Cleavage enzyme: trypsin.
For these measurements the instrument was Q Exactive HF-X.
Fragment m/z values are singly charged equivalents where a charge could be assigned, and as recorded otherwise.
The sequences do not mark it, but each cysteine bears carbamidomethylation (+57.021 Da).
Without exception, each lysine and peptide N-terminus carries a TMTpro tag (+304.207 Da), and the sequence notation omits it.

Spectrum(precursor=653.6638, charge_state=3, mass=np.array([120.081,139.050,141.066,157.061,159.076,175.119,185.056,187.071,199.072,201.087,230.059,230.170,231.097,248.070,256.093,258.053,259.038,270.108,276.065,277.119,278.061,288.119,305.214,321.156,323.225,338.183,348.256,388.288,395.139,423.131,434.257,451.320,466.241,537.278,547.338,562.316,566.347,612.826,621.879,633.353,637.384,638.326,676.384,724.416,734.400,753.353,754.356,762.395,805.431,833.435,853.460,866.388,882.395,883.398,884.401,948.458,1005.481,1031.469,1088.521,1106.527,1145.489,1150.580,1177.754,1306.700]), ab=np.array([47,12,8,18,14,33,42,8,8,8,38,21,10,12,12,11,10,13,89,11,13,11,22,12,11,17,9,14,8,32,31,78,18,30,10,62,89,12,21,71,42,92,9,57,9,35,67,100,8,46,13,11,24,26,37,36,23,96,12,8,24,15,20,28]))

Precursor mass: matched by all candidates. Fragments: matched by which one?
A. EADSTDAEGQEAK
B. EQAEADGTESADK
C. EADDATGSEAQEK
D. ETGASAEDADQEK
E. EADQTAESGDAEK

EQAEADGTESADK (B). b and y ions matched to peaks: 2 for A, 13 for B, 3 for C, 2 for D and 2 for E.

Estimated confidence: 99%
Assignments:
141.07,GT-H2O internal
159.08,GT internal
187.07,AD internal
201.09,AE internal
231.10,TE internal
270.11,GTE-H2O internal
288.12,GTE internal
305.21,whole tag
434.26,b1
451.32,y1
562.32,b2
566.35,y2
633.35,b3
637.38,y3
724.42,y4
734.40,a4
762.40,b4
833.44,b5
853.46,y5
948.46,b6
1005.48,b7
1088.52,b8-H2O
1106.53,b8